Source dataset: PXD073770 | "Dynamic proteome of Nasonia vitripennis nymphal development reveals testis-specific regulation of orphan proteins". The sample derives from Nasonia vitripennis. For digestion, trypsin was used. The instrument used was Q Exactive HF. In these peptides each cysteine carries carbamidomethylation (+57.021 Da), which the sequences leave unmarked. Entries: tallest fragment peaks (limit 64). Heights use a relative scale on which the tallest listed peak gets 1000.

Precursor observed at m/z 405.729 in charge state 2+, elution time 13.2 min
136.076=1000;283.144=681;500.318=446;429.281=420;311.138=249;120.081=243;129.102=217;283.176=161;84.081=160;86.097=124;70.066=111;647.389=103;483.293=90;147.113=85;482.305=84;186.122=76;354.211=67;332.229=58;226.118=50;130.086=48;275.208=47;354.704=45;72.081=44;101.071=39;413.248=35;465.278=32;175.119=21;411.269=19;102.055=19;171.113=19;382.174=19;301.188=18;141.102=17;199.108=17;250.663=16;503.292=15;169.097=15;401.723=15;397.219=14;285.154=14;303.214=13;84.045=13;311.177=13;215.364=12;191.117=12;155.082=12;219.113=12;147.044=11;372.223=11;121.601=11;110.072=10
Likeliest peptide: YFAPGKK - firm, 99%
Explained intensity: 88%; From protein: Protein disulfide-isomerase A6 homolog (100113567, A0A7M7LJ81); Protein positions: 237-243; Neutral mass: 809.443 Da; Order taken from the database: none
Annotation:
136.08 Y immonium
283.14 a2
500.32 y5
429.28 y4
311.14 b2
120.08 F immonium
129.10 y1-H2O
283.18 internal PGK
84.08 K-NH3 immonium
70.07 P immonium
647.39 y6
483.29 y5-NH3
147.11 y1
186.12 internal GK
354.21 internal APGK
332.23 y3
226.12 internal APG
130.09 y1-NH3
275.21 y2
411.27 y4-H2O
382.17 b3
141.10 internal AP-CO
250.66 y5 2+
169.10 internal AP
397.22 precursor-NH3 2+
191.12 internal FA-CO
155.08 internal PG
219.11 internal FA